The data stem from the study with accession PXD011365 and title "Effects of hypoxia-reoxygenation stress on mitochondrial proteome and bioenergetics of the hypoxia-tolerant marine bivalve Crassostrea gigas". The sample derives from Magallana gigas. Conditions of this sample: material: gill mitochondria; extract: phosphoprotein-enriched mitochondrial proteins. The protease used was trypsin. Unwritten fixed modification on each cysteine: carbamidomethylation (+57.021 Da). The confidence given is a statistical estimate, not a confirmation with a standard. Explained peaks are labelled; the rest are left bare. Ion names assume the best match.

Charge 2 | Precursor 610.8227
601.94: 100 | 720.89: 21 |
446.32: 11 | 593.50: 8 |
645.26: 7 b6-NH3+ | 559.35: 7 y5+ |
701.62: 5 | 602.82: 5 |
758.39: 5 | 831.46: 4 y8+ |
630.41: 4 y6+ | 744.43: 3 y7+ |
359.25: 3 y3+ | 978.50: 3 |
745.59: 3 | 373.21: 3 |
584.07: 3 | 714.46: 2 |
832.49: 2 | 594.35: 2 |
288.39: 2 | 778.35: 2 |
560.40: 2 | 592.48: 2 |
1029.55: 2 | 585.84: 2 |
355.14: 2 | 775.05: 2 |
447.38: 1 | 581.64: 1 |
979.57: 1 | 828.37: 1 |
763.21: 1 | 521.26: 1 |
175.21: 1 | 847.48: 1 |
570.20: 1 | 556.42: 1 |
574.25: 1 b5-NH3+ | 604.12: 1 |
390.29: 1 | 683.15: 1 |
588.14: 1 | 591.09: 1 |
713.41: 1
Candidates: {"QNFSNALSAIR": "90%"}
Modifications: none
Chemical formula: C52H85N17O17
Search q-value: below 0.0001
Observed mass: 1219.631 Da
Residues the ladder does not order: Q1-F3, L7-S8, A9-R11